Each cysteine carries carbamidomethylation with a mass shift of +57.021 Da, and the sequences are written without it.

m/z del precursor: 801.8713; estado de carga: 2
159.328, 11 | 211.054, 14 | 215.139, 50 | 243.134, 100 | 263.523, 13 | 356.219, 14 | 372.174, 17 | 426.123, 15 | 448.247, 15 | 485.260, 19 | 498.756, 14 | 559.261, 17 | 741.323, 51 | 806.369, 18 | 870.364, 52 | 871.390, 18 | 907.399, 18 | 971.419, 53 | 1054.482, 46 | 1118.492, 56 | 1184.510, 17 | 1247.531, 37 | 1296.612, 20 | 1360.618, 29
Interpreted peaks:
243.134,b2
1118.492,y9
971.419,y8
870.364,y7
741.323,y6
215.139,a2
1054.482,y9-CH4SO
1247.531,y10
1360.618,y11
1296.612,y11-CH4SO
485.260,b4
806.369,y7-CH4SO
356.219,b3
Peptide call: LELEFTEGM(ox)QFDK
How sure: almost certain
Modifications: oxidation on M9 | Calculated monoisotopic mass: 1601.7283 Da | Precursor mass error: -0.2 ppm | Share of listed intensity explained: 76% | From protein: Chaperonin GroEL (groEL2, A0A0D8FX83) | Protein positions: 183-195 | Taxon: Ferrimicrobium acidiphilum | Measured neutral mass: 1601.728 Da

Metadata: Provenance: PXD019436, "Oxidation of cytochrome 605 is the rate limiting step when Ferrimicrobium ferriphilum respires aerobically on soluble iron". Sampled organism(s): Ferrimicrobium acidiphilum DSM 19497. Conditions of this sample: strain: DSM 19497; material: cells. The proteins had been digested by trypsin. Instrument = Orbitrap Fusion; fragmentation = HCD.